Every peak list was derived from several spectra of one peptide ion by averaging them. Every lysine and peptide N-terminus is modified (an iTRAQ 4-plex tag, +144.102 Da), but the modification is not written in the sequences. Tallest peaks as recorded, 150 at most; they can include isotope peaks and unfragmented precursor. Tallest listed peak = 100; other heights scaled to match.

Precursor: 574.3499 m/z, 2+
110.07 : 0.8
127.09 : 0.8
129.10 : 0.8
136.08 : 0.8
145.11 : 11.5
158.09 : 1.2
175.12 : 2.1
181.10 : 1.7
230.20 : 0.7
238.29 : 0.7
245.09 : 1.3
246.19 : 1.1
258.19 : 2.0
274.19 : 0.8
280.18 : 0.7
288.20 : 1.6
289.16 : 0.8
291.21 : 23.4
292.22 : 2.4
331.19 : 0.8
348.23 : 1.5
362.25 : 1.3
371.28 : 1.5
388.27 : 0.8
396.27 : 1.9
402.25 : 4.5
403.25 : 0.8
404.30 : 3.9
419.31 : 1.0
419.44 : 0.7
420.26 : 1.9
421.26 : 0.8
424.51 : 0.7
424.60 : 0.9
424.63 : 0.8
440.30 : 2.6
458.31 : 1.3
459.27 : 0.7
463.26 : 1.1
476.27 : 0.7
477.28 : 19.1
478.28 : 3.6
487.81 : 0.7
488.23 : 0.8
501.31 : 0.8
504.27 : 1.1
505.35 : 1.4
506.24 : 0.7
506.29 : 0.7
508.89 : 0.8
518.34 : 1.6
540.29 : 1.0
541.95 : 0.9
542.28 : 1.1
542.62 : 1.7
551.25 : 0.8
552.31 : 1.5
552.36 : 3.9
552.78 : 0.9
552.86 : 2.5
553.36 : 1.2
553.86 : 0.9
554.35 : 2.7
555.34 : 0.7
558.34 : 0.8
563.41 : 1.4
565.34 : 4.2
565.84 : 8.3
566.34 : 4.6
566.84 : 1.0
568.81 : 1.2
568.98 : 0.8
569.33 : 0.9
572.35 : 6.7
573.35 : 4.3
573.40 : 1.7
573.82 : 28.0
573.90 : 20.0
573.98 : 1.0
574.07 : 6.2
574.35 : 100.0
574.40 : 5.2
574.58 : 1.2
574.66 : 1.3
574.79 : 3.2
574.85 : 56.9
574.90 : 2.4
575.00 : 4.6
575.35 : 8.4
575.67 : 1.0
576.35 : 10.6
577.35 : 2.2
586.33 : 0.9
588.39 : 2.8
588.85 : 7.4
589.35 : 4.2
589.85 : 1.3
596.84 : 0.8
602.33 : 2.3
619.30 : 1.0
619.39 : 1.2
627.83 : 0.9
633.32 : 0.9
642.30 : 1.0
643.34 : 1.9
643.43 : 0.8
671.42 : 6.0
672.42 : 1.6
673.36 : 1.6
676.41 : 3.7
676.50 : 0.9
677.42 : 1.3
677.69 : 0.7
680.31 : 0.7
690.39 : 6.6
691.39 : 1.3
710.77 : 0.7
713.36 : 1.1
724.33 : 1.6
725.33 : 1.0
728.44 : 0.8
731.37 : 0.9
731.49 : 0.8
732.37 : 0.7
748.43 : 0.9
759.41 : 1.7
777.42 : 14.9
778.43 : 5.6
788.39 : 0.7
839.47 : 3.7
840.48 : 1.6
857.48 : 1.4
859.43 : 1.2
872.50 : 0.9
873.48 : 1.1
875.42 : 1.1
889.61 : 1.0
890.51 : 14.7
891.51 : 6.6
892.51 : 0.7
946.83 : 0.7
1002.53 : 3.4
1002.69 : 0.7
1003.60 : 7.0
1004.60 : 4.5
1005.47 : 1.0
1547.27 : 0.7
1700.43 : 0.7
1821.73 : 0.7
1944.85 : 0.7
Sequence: IISNVGEK (secure, 99%)
Modifications: only the fixed ones | Chemical formula: C45[13C]6H90N12[15N]2O15 | Residues the ladder does not order: none
Ion assignments: 145.11 whole tag | 230.20 a1 | 258.19 b1 | 274.19 y1-NH3 | 291.21 y1 | 292.22 y1 isotope | 371.28 b2 | 402.25 y2-H2O | 403.25 y2-H2O isotope | 420.26 y2 | 421.26 y2 isotope | 440.30 b3-H2O | 458.31 b3 | 459.27 y3-H2O | 477.28 y3 | 478.28 y3 isotope | 554.35 b4-H2O | 555.34 b4-H2O isotope | 558.34 y4-H2O | 565.34 prec-H2O++ | 565.84 prec-NH3++ | 566.34 prec-NH3++ isotope | 566.84 prec-NH3++ 2nd isotope | 572.35 b4 | 573.35 b4 isotope | 574.35 prec++ | 576.35 y4 | 577.35 y4 isotope | 643.43 a5 | 671.42 b5 | 672.42 b5 isotope | 673.36 y5-NH3 | 690.39 y5 | 691.39 y5 isotope | 728.44 b6 | 759.41 y6-H2O | 777.42 y6 | 778.43 y6 isotope | 839.47 b7-H2O | 840.48 b7-H2O isotope | 857.48 b7 | 872.50 y7-H2O | 873.48 y7-NH3 | 890.51 y7 | 891.51 y7 isotope | 892.51 y7 2nd isotope

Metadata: The sample under study is from Plasmodium falciparum. Frag. method: HCD.